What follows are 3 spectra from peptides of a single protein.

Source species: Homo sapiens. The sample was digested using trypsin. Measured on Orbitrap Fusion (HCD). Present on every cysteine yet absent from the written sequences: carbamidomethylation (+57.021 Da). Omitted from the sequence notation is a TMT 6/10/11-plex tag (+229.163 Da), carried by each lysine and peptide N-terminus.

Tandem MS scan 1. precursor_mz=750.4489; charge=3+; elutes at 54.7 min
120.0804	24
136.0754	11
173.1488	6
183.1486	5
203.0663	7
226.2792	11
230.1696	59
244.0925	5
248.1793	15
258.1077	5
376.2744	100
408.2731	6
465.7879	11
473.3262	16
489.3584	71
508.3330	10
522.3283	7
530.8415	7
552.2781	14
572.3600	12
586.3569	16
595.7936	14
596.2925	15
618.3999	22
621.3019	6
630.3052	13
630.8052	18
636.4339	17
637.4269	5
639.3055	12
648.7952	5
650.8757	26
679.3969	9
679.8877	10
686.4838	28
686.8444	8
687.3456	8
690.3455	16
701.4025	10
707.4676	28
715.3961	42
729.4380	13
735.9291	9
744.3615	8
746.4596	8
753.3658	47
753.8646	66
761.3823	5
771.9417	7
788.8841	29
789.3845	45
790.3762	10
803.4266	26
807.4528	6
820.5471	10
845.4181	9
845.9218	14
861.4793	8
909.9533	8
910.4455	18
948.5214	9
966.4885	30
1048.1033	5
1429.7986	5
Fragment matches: {"y1 +K": 376.2744, "y2 +L": 489.3584, "y3 +F": 636.4339, "y4 +A": 707.4676, "y5 +I": 820.5471, "b2 +KV": 686.4838, "b3++ +E": 408.2731, "b4++ +S(fo)": 465.7879, "b5++ +L": 522.3283, "b6++ +Q": 586.3569, "b7++ +E": 650.8757, "b8 +E": 1429.7986, "b8++": 715.3961, "b9++ +I": 771.9417, "b10++ +A": 807.4528, "imm. F": 120.0804, "cleaved tag": 230.1696}
Top candidate: KVES(fo)LQEEIAFLK
Match confidence: very likely, 90%

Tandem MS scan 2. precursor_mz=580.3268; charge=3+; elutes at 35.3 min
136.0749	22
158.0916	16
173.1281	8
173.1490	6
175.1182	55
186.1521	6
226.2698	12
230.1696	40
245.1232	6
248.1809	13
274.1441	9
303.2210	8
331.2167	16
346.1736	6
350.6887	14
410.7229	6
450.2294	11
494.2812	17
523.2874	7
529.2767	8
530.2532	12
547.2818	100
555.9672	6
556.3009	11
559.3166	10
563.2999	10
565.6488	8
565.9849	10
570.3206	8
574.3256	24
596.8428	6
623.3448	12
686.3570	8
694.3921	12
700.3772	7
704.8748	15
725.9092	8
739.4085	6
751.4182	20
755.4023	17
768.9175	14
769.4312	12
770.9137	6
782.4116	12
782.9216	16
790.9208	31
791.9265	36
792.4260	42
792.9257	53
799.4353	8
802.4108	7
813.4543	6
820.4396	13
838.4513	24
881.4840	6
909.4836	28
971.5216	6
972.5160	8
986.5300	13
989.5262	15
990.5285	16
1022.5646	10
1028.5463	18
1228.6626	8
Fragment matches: {"y1 +R": 175.1182, "y4 +STS": 450.2294, "y5 +P": 547.2818, "y5++": 274.1441, "y10++": 523.2874, "y12++ +SL": 623.3448, "y13++ +Y": 704.8748, "b1 +T": 331.2167, "b2 +Y": 494.2812, "b4 +SL": 694.3921, "b5 +G": 751.4182, "b6 +S": 838.4513, "b7 +A": 909.4836, "b8 +L": 1022.5646, "b9++ +R(me)": 596.8428, "b12++ +PST": 739.4085, "b13++ +S": 782.9216, "y1-NH3": 158.0916, "y2-NH3": 245.1232, "y3-NH3": 346.1736, "y5-H2O": 529.2767, "y5-NH3": 530.2532, "y6-NH3": 700.3772, "y6-NH3++": 350.6887, "y7-NH3": 813.4543, "y9-NH3": 971.5216, "y10-NH3": 1028.5463, "y12-NH3": 1228.6626, "b3-H2O": 563.2999, "b6-H2O": 820.4396, "a1": 303.2210, "a7": 881.4840, "parent-H2O+++": 574.3256, "imm. Y": 136.0749, "cleaved tag": 230.1696}
Top candidate: TYSLGSALR(me)PSTSR
Match confidence: very likely, 90%

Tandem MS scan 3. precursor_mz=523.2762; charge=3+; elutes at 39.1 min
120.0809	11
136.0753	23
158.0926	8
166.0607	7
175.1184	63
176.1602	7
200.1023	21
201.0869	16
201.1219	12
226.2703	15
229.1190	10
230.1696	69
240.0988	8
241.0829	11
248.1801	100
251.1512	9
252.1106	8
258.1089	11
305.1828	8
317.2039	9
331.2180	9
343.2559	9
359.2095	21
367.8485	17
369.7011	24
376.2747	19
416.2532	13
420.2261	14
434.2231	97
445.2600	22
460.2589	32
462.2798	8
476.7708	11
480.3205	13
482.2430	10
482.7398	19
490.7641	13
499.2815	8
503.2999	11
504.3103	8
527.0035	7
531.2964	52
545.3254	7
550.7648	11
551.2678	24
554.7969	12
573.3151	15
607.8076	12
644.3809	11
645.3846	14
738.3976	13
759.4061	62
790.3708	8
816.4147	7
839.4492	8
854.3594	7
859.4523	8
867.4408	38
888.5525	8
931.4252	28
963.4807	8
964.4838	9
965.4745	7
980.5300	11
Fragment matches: {"b1 +L": 343.2559, "b2 +H": 480.3205, "b3++ +E": 305.1828, "b4 +E": 738.3976, "b4++": 369.7011, "b5 +E": 867.4408, "b5++": 434.2231, "b6 +I": 980.5300, "b6++": 490.7641, "b7++ +Q": 554.7969, "y2-H2O": 200.1023, "y2-NH3": 201.0869, "a5": 839.4492, "cleaved tag": 230.1696}
Top candidate: LHEEEIQELQA
Match confidence: near certain, 99%

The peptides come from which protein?
Vimentin (VIM, P08670).

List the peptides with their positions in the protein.
TYSLGSALRPSTSR (37-50), KVESLQEEIAFLK (223-235), LHEEEIQELQA (237-247).

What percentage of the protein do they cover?
Sequence coverage: 38/466 residues, 8%.